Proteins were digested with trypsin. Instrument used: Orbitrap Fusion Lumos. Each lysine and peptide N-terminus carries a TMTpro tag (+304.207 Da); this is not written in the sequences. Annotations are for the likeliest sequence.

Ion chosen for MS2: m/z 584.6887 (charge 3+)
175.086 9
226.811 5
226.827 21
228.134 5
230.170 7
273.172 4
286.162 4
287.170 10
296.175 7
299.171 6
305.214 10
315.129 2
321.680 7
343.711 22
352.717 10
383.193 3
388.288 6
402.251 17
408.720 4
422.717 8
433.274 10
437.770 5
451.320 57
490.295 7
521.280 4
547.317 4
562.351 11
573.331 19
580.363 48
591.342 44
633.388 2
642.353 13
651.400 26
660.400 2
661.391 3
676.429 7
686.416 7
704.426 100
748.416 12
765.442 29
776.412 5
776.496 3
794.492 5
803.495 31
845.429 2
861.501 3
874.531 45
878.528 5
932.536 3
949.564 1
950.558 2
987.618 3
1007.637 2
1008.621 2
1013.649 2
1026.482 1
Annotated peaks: y1 451.320 | y2 580.363 | y3 651.400 | y4 765.442 | y5 878.528 | y6 949.564 | y10^2 660.400 | b1 433.274 | b2 490.295 | b3 591.342 | b4 704.426 | b5 803.495 | b6 874.531 | b7 987.618 | y2-18 562.351 | y3-18 633.388 | y4-17 748.416 | y5-17 861.501 | y6-17 932.536 | b3-18 573.331 | b4-18 686.416 | a4 676.429 | int IN 228.134 | int AIN 299.171 | int NAE 315.129 | whole tag 305.214
Possible peptides: {"QGTLVAINAEK": "very strong"}
Modifications: only the fixed ones | Molecular formula: C65[13C]14H136N16[15N]4O23 | Monoisotopic mass: 1751.0438 Da | Mass error: +0.3 ppm | Backbone bonds with an ion: 10 of 10 | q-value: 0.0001